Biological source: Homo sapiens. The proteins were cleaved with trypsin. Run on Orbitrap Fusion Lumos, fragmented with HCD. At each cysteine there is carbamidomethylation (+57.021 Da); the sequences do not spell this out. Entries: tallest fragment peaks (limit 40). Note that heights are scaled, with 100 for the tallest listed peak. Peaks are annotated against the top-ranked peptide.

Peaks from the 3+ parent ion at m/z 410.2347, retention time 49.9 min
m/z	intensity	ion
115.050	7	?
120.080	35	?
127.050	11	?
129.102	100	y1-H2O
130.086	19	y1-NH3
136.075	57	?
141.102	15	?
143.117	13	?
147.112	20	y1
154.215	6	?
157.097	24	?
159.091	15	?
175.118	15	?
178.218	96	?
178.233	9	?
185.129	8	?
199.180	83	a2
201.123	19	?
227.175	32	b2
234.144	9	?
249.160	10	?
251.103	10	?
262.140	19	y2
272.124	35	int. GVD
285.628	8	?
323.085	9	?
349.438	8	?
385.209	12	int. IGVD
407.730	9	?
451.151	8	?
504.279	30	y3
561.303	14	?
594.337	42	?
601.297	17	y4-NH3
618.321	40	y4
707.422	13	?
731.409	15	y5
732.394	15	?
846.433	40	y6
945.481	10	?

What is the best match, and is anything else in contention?
#1 IIGVDINK(+114.04)DK, probability 99%